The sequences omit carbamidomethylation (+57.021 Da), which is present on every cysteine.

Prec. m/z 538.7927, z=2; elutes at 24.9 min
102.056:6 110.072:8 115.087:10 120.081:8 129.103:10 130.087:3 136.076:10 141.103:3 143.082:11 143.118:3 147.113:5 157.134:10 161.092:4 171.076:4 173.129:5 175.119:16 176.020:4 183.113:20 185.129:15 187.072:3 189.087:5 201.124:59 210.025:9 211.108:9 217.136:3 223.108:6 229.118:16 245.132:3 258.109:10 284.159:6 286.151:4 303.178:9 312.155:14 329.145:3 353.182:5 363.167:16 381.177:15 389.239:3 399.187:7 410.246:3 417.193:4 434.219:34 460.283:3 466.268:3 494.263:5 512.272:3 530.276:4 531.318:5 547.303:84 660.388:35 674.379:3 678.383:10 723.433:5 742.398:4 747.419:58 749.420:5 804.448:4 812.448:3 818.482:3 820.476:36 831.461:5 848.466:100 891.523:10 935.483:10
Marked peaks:
848.466 y7
547.303 y4
201.124 a2
747.419 y6
660.388 y5
434.219 y3
229.118 b2
175.119 y1
312.155 b3-H2O
303.178 y2
211.108 b2-H2O
399.187 b4-H2O
102.056 a1
189.087 int. TS
286.151 y2-NH3
171.076 int. TS-H2O
161.092 int. TS-CO
512.272 b5-H2O
217.136 int. LM-CO
245.132 int. LM
Best match: EVTSILMQR (prob. 0.99)
Calculated mass: 1075.5696 Da
Error: +1.2 ppm
Bonds covered: 7 of 8
Protein's organism: Acanthamoeba castellanii
Neutral mass: 1075.571 Da

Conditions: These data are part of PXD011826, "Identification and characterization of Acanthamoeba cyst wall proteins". The sample was taken from Acanthamoeba castellanii str. Neff. Experimental condition: strain: Neff; material: purified mature cyst walls. Peptides were generated by digestion with trypsin.